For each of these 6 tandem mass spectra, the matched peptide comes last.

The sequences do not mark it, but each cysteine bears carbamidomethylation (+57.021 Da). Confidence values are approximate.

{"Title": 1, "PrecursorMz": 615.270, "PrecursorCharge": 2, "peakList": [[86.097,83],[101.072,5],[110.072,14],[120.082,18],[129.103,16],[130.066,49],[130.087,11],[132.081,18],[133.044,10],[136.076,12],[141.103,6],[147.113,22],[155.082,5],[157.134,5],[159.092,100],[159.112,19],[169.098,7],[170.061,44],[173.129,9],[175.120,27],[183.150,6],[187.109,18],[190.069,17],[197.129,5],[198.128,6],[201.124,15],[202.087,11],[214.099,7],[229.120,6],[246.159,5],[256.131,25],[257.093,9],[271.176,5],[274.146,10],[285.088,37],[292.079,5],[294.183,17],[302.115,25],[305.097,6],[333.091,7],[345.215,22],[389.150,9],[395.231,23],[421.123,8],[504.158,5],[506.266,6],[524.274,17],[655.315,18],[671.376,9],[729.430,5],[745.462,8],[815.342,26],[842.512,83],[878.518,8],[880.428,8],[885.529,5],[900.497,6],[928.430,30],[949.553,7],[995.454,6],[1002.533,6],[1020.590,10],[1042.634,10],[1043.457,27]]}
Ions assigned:
147.113,y1 +K
294.183,y2 +F
395.231,y3 +T
524.274,y4 +E
655.315,y5 +M
815.342,y6 +C
928.430,y7 +L
1043.457,y8 +D
302.115,b2 +WD
129.103,y1-H2O
130.087,y1-NH3
506.266,y4-H2O
389.150,internal-DLC
421.123,internal-CME
86.097,imm(L/I)
120.082,imm(F)
133.044,imm(C(cam))
159.092,imm(W)
What it could be:
1. WDLCMETFK (confident)
Residues whose order the peaks leave open: none

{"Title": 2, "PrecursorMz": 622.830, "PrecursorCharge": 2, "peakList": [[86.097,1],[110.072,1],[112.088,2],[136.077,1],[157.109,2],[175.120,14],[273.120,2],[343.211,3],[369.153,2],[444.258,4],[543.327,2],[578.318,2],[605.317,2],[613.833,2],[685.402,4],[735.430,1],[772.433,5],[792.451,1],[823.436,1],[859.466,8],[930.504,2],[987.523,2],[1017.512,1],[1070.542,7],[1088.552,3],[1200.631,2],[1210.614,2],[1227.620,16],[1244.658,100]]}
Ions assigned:
175.120,y1 +R
823.436,y7
1017.512,y9 +GH
1088.552,y10 +A
735.430,b7
792.451,b8 +G
1070.542,b10 +YD
157.109,y1-H2O
273.120,y2-NH3
605.317,b6-NH3
1244.658,parent
86.097,imm(L/I)
110.072,imm(H)
112.088,imm(R-NH3)
136.077,imm(Y)
What it could be:
1. RAGHTVIGYDR (confident)
Residues whose order the peaks leave open: G3-H4, T5-I7, Y9-D10

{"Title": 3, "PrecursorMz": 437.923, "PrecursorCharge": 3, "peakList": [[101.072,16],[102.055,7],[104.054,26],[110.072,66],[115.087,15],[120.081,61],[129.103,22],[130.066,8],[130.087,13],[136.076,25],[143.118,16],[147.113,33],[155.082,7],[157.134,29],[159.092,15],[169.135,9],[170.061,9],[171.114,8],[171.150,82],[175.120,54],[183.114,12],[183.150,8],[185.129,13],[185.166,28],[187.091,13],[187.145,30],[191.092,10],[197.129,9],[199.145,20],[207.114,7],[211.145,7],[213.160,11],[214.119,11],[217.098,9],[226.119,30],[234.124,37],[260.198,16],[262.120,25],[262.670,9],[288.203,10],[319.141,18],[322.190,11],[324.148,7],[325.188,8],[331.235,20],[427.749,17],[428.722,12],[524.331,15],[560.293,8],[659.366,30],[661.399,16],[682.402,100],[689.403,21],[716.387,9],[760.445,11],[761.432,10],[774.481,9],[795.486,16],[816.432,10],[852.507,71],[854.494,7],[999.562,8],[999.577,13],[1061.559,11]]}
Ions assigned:
175.120,y1 +R
288.203,y2 +L
524.331,y4 +HV
262.670,y4(2+)
682.402,y6 +GT
795.486,y7 +I
852.507,y8 +G
999.577,y9 +F
199.145,b2 +VV
171.150,a2
319.141,internal-NFG
110.072,imm(H)
120.081,imm(F)
What it could be:
1. VVNFGIGTHVLR (confident)
Residues whose order the peaks leave open: G7-T8, H9-V10

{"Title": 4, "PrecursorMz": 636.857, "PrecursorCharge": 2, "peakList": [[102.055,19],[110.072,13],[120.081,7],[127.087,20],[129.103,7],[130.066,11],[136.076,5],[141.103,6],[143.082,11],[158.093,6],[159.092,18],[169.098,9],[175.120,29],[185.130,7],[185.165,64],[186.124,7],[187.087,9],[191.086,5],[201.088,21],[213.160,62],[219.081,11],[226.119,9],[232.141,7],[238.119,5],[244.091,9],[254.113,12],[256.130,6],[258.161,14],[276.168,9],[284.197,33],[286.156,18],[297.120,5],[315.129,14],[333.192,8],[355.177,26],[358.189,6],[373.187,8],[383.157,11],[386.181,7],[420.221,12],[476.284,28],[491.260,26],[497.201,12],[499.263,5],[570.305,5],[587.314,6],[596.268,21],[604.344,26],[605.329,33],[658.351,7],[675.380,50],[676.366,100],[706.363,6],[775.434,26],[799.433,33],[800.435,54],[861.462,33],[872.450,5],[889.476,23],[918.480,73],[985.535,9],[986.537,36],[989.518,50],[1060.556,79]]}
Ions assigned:
175.120,y1 +R
276.168,y2 +T
333.192,y3 +G
420.221,y4 +S
491.260,y5 +A
604.344,y6 +L
675.380,y7 +A
861.462,y8 +W
918.480,y9 +G
989.518,y10 +A
1060.556,y11 +A
213.160,b2 +VL
284.197,b3 +A
158.093,y1-NH3
658.351,y7-NH3
185.165,a2
143.082,internal-AA
185.130,internal-LA
386.181,internal-AAGW
159.092,imm(W)
What it could be:
1. VLAAGWALASGTR (confident)
Residues whose order the peaks leave open: V1-L2

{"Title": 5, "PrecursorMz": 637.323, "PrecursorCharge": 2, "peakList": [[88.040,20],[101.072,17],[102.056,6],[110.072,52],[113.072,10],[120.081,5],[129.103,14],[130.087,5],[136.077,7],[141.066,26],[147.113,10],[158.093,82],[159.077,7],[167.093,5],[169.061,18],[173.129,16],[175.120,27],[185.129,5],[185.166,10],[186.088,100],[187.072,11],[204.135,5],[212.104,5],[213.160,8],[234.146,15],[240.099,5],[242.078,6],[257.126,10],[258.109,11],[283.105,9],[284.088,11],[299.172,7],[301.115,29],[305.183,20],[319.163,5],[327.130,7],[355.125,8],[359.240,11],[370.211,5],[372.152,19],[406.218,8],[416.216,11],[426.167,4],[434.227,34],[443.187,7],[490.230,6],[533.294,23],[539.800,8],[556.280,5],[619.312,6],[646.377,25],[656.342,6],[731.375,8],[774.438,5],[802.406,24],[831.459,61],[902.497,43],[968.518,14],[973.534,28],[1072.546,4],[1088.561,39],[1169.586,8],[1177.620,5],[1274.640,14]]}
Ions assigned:
147.113,y1 +K
234.146,y2 +S
305.183,y3 +A
434.227,y4 +E
533.294,y5 +V
646.377,y6 +L
774.438,y7 +Q
831.459,y8 +G
902.497,y9 +A
973.534,y10 +A
1088.561,y11 +D
186.088,b2 +NA
301.115,b3 +D
372.152,b4 +A
443.187,b5 +A
129.103,y1-H2O
130.087,y1-NH3
416.216,y4-H2O
169.061,b2-NH3
283.105,b3-H2O
284.088,b3-NH3
355.125,b4-NH3
426.167,b5-NH3
158.093,a2
141.066,internal-AS-H2O
159.077,internal-AS
185.166,internal-LV-CO
187.072,internal-AD
213.160,internal-LV
257.126,internal-AGQ
258.109,internal-ADA
299.172,internal-GQL
370.211,internal-AGQL
88.040,imm(D)
101.072,imm(Q)
102.056,imm(E)
What it could be:
1. NADAAGQLVEASK (confident)
Residues whose order the peaks leave open: N1-A2

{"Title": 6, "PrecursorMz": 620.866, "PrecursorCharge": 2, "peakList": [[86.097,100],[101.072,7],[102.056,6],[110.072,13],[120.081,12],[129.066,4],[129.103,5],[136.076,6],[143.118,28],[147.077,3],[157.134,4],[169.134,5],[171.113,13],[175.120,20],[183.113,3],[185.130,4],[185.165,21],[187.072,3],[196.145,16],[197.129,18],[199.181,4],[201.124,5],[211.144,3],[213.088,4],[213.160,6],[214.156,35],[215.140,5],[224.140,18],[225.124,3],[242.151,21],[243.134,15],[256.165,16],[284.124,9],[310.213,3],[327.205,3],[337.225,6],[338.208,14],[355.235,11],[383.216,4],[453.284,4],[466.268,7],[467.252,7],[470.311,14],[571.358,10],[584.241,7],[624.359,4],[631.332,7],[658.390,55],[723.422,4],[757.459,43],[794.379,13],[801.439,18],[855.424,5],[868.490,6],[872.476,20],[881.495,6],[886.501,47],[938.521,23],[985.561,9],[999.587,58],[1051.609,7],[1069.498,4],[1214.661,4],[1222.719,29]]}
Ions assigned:
175.120,y1 +R
470.311,y4 +PVV
571.358,y5 +T
658.390,y6 +S
757.459,y7 +V
886.501,y8 +E
999.587,y9 +L
242.151,b2 +QL
355.235,b3 +L
453.284,y4-NH3
224.140,b2-H2O
225.124,b2-NH3
337.225,b3-H2O
338.208,b3-NH3
466.268,b4-H2O
467.252,b4-NH3
101.072,a1
214.156,a2
169.134,internal-PV-CO
197.129,internal-PV
215.140,internal-LE-CO
243.134,internal-LE
86.097,imm(L/I)
102.056,imm(E)
What it could be:
1. QLLEVSTPVVR (confident)
Residues whose order the peaks leave open: Q1-L2, P8-V10

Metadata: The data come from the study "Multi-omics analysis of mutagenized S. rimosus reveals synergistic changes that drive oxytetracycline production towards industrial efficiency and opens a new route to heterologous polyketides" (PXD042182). Sample source (organism): Streptomyces rimosus subsp. rimosus. The protease used was trypsin. The instrument used was Q Exactive HF. These are deconvoluted peaks, so an ion of higher charge, the precursor included, can appear at its 1+ m/z.